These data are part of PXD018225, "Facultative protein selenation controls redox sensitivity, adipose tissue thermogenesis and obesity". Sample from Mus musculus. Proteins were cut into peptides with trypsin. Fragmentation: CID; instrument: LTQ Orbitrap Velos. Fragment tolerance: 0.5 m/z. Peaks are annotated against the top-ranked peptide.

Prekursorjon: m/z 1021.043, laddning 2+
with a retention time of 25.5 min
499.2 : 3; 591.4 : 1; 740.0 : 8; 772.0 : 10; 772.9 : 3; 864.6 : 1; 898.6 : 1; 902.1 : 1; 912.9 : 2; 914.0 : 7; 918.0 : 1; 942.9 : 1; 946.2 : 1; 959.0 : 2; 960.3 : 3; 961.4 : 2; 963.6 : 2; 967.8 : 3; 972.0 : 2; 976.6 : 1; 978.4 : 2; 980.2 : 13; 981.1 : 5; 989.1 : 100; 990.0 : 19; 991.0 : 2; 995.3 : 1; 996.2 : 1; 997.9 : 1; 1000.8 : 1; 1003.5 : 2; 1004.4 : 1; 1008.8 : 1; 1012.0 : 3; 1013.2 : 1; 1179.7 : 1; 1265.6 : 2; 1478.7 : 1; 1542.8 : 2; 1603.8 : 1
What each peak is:
y13 1542.8
y13^2+ 772.0
b3 499.2
b9 1179.7
precursor-H2O^2+ 1012.0
Candidates, best first:
1) (+229.16)-GPDGRPLQEVIM(+15.99)EQAR [90%]
Mods: a TMT 6/10/11-plex tag on the N-terminus and oxidation on M12; Matched intensity: 9%; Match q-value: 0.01; Protein: Complex I intermediate-associated protein 30, mitochondrial (Ndufaf1, Q9CWX2); Protein positions: 108-123; Observed mass: 2040.071 Da; Stretches of unproven order: G1-D3, G4-E9, V10-R16